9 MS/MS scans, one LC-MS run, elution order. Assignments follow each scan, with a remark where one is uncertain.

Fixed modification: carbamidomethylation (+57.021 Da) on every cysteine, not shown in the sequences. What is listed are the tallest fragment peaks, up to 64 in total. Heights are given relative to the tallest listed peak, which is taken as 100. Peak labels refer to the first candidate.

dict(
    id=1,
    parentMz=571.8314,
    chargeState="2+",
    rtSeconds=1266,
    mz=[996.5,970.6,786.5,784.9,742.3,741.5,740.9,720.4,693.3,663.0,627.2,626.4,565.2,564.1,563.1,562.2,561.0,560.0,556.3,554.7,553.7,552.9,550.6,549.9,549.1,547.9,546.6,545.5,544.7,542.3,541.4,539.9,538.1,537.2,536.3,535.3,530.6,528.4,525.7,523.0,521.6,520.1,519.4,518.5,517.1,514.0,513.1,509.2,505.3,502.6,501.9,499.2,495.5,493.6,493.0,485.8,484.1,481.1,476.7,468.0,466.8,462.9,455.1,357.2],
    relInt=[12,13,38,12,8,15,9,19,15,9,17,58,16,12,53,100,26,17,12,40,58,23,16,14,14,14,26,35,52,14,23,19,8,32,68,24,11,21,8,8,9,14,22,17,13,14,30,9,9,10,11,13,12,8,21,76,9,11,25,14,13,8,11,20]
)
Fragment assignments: {"357.2": "y3 +PLK", "513.1": "y4 +R", "626.4": "y5 +I", "741.5": "y6 +D", "970.6": "y8 +TQ", "485.8": "y8(2+)", "536.3": "y9(2+) +T", "517.1": "b5", "786.5": "b7 +IR", "996.5": "b9 +PL", "499.2": "b5-18", "514.0": "y4 13C", "627.2": "y5 13C", "742.3": "y6 13C"}
First choice: ATTQDIRPLK (very strong, 99%)
Modifications: none
Bond coverage: 7 of 9
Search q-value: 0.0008
Neutral mass: 1141.648 Da

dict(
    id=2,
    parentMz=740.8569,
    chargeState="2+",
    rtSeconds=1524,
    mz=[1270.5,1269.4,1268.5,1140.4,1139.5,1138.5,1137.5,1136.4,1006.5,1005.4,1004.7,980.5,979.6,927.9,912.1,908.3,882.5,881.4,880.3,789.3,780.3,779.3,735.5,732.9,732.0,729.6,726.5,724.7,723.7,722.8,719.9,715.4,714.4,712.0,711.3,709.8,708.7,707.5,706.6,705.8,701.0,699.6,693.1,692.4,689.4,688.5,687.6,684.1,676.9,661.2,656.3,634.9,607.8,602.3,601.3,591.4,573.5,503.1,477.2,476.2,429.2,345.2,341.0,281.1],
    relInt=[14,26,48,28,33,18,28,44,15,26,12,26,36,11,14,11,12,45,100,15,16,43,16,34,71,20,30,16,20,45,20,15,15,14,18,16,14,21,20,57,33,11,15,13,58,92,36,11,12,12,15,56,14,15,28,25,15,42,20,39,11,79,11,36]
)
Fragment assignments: {"345.2": "y3 +PTK", "476.2": "y4 +M", "692.4": "y6 +TD", "779.3": "y7 +S", "880.3": "y8 +T", "979.6": "y9 +V", "1139.5": "y10 +C", "1268.5": "y11 +E", "634.9": "y11(2+)", "601.3": "b5", "789.3": "b7 +TS", "1005.4": "b9 +TD", "1136.4": "b10 +M", "732.0": "precursor-18(2+)", "780.3": "y7 13C", "881.4": "y8 13C", "980.5": "y9 13C", "1006.5": "b9 13C", "1137.5": "b10 13C", "1140.4": "y10 13C", "1269.4": "y11 13C"}
First choice: LVECVTSTDMPTK (very strong, 99%)
Modifications: only the fixed ones
Bond coverage: 8 of 12
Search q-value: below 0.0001
Neutral mass: 1479.699 Da

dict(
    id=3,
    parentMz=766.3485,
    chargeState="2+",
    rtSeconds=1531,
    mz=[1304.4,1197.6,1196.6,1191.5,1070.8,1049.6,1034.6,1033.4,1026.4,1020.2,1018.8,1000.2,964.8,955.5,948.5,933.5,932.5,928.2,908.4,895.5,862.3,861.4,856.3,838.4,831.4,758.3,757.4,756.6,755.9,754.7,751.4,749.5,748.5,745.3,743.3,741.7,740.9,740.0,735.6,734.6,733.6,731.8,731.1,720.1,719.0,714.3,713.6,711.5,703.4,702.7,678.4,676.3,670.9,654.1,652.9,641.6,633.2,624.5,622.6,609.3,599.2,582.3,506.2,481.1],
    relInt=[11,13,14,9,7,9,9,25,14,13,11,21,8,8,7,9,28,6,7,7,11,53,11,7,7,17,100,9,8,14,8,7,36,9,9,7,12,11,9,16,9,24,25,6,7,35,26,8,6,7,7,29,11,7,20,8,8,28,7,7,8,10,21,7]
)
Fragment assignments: {"506.2": "y4", "676.3": "y6 +GI", "861.4": "y8 +GQ", "932.5": "y9 +A", "1033.4": "y10 +T", "1196.6": "y11 +Y", "856.3": "b8", "1026.4": "b10 +GI", "481.1": "b4-18", "838.4": "b8-18", "757.4": "precursor-18(2+)", "862.3": "y8 13C", "933.5": "y9 13C", "1197.6": "y11 13C"}
First choice: M(ox)TSYTAGQGIEMAR (strong, 90%)
Modifications: oxidation on M1
Bond coverage: 6 of 13
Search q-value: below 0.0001
Neutral mass: 1530.682 Da

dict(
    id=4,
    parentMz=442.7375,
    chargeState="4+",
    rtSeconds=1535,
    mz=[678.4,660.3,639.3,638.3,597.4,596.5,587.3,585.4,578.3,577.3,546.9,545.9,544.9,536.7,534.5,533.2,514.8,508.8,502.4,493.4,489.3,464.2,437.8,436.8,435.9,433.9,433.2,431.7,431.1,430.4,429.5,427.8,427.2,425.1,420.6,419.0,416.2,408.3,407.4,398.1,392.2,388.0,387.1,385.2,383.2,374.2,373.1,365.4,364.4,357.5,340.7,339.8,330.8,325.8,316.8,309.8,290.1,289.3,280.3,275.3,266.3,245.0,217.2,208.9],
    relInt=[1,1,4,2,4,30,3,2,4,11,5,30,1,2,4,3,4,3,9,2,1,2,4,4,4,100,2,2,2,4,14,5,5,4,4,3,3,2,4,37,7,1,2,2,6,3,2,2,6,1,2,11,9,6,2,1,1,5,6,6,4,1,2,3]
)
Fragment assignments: {"416.2": "y3 +IKR", "502.4": "y8(2+)", "596.5": "y10(2+) +TS", "398.1": "y10(3+)", "464.2": "b5", "577.3": "b6 +I", "339.8": "b7(2+) +T", "330.8": "y5(2+) or b7-18(2+)", "545.9": "y9(2+) or b11-18(2+)", "578.3": "b6 13C"}
First choice: AHGPTITSETLDEIKR (very strong, 99%)
Modifications: none
Bond coverage: 5 of 15
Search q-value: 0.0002
Neutral mass: 1766.921 Da

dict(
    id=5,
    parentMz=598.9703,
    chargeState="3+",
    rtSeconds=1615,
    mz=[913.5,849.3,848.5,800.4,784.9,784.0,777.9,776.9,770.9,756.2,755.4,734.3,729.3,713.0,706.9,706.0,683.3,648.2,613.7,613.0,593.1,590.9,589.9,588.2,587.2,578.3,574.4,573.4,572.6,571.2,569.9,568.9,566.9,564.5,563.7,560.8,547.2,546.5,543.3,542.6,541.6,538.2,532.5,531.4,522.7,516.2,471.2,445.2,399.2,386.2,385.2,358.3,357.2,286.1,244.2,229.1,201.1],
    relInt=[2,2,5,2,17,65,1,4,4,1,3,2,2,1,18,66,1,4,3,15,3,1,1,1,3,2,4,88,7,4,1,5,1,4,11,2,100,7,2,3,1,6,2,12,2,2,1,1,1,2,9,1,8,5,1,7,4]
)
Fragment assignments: {"531.4": "y9(2+)", "613.0": "y10(2+) +Y", "706.0": "y11(2+) +W", "755.4": "y12(2+) +V", "784.0": "y13(2+) +G", "848.5": "y14(2+) +E", "229.1": "b2 +VE", "286.1": "b3 +G", "385.2": "b4 +V", "571.2": "b5 +W", "201.1": "a2", "543.3": "a5", "593.1": "precursor-18(3+)", "386.2": "b4 13C"}
First choice: VEGVWYPSSEVHIHR (strong, 90%)
Modifications: none
Bond coverage: 6 of 14
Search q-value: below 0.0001
Neutral mass: 1793.889 Da

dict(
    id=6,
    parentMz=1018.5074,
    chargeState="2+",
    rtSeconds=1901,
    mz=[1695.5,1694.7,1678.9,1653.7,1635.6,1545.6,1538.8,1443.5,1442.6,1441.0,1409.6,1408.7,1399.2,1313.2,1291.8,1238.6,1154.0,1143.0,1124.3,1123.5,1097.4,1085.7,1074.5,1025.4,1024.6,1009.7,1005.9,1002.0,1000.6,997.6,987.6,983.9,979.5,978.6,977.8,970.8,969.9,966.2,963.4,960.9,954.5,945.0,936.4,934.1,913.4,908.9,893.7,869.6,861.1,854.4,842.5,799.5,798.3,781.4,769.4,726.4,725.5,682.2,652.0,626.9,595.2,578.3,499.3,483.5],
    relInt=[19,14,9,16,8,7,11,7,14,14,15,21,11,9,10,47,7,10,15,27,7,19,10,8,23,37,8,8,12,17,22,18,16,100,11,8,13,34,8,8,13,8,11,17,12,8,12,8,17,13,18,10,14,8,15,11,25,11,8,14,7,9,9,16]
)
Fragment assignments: {"725.5": "y6", "854.4": "y7 +E", "1024.6": "y9 +AV", "1123.5": "y10 +V", "1238.6": "y11 +D", "1408.7": "y13 +GI", "769.4": "y14(2+) +E", "499.3": "b5", "798.3": "b8 +EGI", "913.4": "b9 +D", "595.2": "y5-17", "936.4": "y8-17", "781.4": "b8-17", "1009.7": "precursor-18(2+)", "726.4": "y6 13C", "1025.4": "y9 13C", "1409.6": "y13 13C"}
First choice: VANVDEGIDVAVELEHGNR (strong, 90%)
Modifications: none
Bond coverage: 7 of 18
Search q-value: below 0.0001
Neutral mass: 2035.000 Da

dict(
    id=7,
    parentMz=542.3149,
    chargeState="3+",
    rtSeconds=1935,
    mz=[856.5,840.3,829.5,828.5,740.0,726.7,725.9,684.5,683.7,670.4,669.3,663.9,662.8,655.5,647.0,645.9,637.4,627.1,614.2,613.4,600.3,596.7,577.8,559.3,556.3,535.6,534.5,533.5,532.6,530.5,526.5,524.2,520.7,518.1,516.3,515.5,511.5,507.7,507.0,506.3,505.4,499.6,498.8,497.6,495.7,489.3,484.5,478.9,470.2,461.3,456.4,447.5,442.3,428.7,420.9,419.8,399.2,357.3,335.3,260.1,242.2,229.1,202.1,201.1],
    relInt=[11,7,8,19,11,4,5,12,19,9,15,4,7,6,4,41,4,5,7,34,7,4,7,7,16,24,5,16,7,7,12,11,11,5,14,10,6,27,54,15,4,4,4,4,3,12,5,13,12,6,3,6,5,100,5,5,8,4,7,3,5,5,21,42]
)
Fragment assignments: {"260.1": "y2 +IK", "600.3": "y5 +NII", "828.5": "y7 +DI", "478.9": "y8(2+) +Q", "535.6": "y9(2+) +I", "556.3": "b5", "669.3": "b6 +I", "399.2": "b7(2+) +Q", "740.0": "b13(2+)", "526.5": "y9-18(2+)", "683.7": "b12(2+) or y12-18(2+)", "829.5": "y7 13C"}
First choice: IQEGQIQDINIIIK (very strong, 99%)
Modifications: none
Bond coverage: 6 of 13
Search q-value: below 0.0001
Neutral mass: 1623.923 Da

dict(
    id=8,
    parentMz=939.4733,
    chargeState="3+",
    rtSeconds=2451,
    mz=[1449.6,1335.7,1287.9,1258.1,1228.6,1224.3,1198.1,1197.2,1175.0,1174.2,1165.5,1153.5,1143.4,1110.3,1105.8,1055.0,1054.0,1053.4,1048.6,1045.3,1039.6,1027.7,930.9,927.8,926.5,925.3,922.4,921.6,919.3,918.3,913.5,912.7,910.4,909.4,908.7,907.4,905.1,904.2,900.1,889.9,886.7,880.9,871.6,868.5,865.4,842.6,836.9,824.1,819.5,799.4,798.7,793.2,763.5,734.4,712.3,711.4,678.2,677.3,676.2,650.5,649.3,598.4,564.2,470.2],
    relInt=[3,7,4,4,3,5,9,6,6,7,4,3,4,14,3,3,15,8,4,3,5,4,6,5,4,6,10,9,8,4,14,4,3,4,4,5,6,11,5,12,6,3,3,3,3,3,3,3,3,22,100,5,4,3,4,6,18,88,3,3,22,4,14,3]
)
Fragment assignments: {"763.5": "y7", "1048.6": "y10 +IGD", "889.9": "y17(2+)", "1053.4": "y20(2+) +DVN", "1110.3": "y21(2+) +I", "1174.2": "y23(2+) +GA", "470.2": "b5", "711.4": "b8 +GAI", "1039.6": "b11 +DVN"}
First choice: GAEIVGAIDVNPDVVGM(ox)DIGDFAELGVK (weak, 60%) or GAEIVGAIDVNPDIVGM(ox)DVGDFAELGVK (very weak, 30%)
More than one sequence is compatible with the scan.
Neutral mass: 2815.398 Da

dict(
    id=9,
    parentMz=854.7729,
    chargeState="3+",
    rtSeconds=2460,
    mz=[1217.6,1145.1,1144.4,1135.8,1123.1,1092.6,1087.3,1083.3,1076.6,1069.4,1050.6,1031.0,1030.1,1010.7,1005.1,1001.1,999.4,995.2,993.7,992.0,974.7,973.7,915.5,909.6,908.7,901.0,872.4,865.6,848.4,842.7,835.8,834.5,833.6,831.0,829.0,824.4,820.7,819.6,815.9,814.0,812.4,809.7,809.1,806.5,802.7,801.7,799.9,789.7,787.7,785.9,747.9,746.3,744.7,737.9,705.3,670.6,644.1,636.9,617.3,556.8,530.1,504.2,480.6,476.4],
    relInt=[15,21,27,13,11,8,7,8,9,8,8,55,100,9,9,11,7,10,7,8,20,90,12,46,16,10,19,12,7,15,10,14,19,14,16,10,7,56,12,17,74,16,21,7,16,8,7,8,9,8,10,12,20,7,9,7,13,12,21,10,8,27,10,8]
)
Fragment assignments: {"809.1": "y14(2+)", "865.6": "y15(2+) +I", "1144.4": "y20(2+)", "1217.6": "y21(2+) +M(ox)", "812.4": "y21(3+)", "746.3": "b7", "802.7": "b15(2+)", "799.9": "y14-18(2+)", "504.2": "y4 or b5", "617.3": "y5 or b6", "973.7": "y17(2+) or b18(2+)", "1030.1": "y18(2+) or b19(2+)"}
First choice: GAM(ox)DIIESIESLNDVKDVLELSR (very strong, 99%)
Modifications: oxidation on M3
Bond coverage: 6 of 22
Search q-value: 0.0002
Neutral mass: 2561.297 Da

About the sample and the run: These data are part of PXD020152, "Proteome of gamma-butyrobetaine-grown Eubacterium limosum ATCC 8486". Sample source (organism): Eubacterium limosum. The sample: strain: ATCC 8486; genome: CP019962.1; material: cells; treatment: gamma-butyrobetaine as growth substrate; dose: 50 mM; medium: defined anaerobic low salt medium. Protein digestion was performed with trypsin. The experiment used Orbitrap Fusion as its mass spectrometer. Fragment tolerance: 0.5 m/z.